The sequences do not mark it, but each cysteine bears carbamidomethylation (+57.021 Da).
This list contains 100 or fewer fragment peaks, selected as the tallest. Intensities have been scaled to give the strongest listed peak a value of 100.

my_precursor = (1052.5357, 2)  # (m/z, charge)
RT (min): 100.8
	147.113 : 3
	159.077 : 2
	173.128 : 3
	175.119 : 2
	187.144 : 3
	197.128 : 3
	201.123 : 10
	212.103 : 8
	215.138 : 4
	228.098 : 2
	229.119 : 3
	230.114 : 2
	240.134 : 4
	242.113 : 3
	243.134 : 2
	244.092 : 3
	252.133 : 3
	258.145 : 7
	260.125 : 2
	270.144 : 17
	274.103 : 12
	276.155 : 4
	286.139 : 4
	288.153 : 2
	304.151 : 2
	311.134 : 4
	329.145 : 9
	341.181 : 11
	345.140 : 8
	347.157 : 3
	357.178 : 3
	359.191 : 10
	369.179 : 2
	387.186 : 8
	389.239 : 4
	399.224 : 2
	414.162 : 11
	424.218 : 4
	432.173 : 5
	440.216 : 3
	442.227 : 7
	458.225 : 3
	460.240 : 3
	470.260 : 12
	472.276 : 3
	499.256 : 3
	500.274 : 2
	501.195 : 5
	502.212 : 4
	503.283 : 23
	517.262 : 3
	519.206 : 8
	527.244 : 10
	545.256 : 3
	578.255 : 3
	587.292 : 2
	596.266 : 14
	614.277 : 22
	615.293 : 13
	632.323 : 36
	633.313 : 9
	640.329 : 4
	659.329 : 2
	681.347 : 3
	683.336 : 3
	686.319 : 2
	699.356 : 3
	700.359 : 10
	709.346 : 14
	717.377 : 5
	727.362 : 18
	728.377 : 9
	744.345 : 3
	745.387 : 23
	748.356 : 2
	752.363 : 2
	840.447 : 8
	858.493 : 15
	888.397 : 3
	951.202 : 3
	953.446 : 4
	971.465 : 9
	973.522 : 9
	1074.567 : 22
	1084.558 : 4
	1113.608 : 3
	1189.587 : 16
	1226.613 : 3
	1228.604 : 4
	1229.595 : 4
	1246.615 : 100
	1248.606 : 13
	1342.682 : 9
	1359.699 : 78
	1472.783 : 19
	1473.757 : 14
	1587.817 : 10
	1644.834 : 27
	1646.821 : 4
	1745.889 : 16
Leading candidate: LSSATGDILGDTDLIENLEK [99%]
Mods: none | Chemical formula: C89H150N22O36 | Matched intensity: 71% | Species: Giardia intestinalis | Observed mass: 2103.057 Da
Labelled peaks:
147.11  y1
159.08  internal SA
173.13  a2
201.12  b2
212.10  internal ATG-H2O
215.14  internal IE-CO
229.12  internal DI
230.11  internal ATG
242.11  internal SAT-H2O
243.13  internal IE
244.09  internal EN
258.15  y2-H2O
260.13  internal SAT
270.14  b3-H2O
274.10  internal TGD
276.16  y2
286.14  internal GDI
288.15  b3
341.18  b4-H2O
345.14  internal ATGD
347.16  internal SSAT
357.18  internal IEN
359.19  b4
387.19  internal TGDI
389.24  y3
399.22  internal GDIL
442.23  b5-H2O
460.24  b5
470.26  internal LIEN
499.26  b6-H2O
503.28  y4
517.26  b6
614.28  b7-H2O
615.29  y5-NH3
632.32  y5
727.36  b8-H2O
728.38  y6-NH3
840.45  b9-H2O
858.49  y7
973.52  y8
1074.57  y9
1189.59  y10
1228.60  y11-H2O
1229.60  y11-NH3
1246.62  y11
1342.68  y12-NH3
1359.70  y12
1472.78  y13
1587.82  y14
1644.83  y15
1745.89  y16

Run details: The analysed material came from Giardia lamblia ATCC 50803. Protease used: trypsin. Spectra were recorded on Q Exactive Plus using HCD fragmentation.